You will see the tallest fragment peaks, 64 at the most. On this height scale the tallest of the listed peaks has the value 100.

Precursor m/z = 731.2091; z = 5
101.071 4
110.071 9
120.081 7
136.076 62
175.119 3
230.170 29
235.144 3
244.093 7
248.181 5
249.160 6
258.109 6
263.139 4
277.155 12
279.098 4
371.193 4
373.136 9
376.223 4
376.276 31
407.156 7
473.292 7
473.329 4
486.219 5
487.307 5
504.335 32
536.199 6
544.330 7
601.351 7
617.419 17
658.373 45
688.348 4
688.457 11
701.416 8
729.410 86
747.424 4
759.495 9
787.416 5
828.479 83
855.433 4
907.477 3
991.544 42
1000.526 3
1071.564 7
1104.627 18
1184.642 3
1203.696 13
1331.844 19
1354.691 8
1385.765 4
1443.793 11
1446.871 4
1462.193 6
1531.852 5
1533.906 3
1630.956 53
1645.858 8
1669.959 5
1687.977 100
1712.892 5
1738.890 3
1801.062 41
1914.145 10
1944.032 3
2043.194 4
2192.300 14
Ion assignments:
mz,ion
376.276,y1 +K[+229.1629]
504.335,y2 +Q
617.419,y3 +L
688.457,y4 +A
759.495,y5 +A
1331.844,y8 +K[+229.1629]SQ
1446.871,y9 +D
1533.906,y10 +S
1630.956,y11 +P
1687.977,y12 +G
1801.062,y13 +L
1914.145,y14 +L
2043.194,y15 +E
473.292,b3 +[+229.1629]-GSV
544.330,b4 +A
601.351,b5 +G
658.373,b6 +G
729.410,b7 +A
828.479,b8 +V
991.544,b9 +Y
1104.627,b10 +L
1203.696,b11 +V
1738.890,b15
487.307,y2-NH3
1669.959,y12-H2O
701.416,a7
235.144,int(VY-CO)
244.093,int(DQ)
249.160,int(YL-CO)
258.109,int(QE)
263.139,int(VY)
277.155,int(YL)
279.098,int(YD)
371.193,int(QEL)
373.136,int(DQE)
376.223,int(VYL)
407.156,int(YDQ)
486.219,int(DQEL)
536.199,int(YDQE)
101.071,immonium Q
136.076,immonium Y
230.170,whole tag
Putative peptide: [+229.1629]-GSVAGGAVYLVYDQELLGPSDK[+229.1629]SQAALQK[+229.1629]
Certainty: almost certain, 99%
Could also be: nothing close
PTMs: a TMT 6/10/11-plex tag on the N-terminus, a TMT 6/10/11-plex tag on K22 and a TMT 6/10/11-plex tag on K29; Elemental formula: C155[13C]12H270N37[15N]3O50; Theoretical neutral mass: 3651.0128 Da; Error: -1.0 ppm; Bonds covered: 22 of 28; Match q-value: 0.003; Protein: MICOS complex subunit MIC13 (MICOS13, Q5XKP0); Location: 15-43; Observed mass: 3651.009 Da

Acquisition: The analysed material came from Homo sapiens. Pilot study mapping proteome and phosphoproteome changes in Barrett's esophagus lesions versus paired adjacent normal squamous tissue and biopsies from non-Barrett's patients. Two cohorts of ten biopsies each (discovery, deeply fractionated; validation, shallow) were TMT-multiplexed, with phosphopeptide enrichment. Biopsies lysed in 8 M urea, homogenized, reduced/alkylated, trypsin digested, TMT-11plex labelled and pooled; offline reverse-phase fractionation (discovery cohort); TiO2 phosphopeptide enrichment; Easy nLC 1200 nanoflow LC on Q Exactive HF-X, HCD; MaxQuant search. Protease used: trypsin. Mass spectrometer: Q Exactive HF-X. Where isotope peaks gave a fragment's charge, it was converted to its singly charged m/z.